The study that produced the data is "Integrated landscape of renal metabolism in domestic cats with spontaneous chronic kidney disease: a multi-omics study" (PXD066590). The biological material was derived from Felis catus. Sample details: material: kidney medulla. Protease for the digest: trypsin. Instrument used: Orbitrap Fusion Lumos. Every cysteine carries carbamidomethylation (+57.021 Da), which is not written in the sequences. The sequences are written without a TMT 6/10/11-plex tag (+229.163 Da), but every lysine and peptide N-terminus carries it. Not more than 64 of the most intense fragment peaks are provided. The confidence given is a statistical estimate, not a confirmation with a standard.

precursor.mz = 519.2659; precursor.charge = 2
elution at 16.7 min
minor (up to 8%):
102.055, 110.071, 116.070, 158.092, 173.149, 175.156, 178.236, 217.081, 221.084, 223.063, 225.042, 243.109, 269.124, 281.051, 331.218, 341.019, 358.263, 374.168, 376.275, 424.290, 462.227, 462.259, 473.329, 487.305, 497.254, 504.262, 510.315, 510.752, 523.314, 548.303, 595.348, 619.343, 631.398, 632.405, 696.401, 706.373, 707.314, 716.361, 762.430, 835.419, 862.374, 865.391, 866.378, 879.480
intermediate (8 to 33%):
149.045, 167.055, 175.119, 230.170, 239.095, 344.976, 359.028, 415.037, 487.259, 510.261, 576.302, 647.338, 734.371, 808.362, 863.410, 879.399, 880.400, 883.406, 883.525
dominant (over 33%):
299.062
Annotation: 175.119 (y1 +R) | 462.227 (y4 +ASE) | 707.314 (y6 +MN) | 331.218 (b1 +T) | 462.259 (b2 +M) | 576.302 (b3 +N) | 647.338 (b4 +A) | 734.371 (b5 +S) | 863.410 (b6 +E) | 158.092 (y1-NH3) | 374.168 (y3-NH3) | 716.361 (b5-H2O) | 548.303 (a3) | 619.343 (a4) | 706.373 (a5) | 835.419 (a6) | 510.261 (precursor-H2O²⁺) | 510.752 (precursor-NH3²⁺) | 102.055 (imm. E) | 230.170 (whole tag)
Assignment: TMNASER, 98%
PTMs: only the fixed ones
Chemical formula: C38[13C]4H73N12[15N]O15S
Calculated mass: 1036.5174 Da
Error: -0.2 ppm
Share of listed intensity explained: 30%
Bonds covered: 6 of 6
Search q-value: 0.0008
Protein: Aldehyde dehydrogenase domain-containing protein (ALDH1A1, A0ABI7Y9T4)
Location: 79-85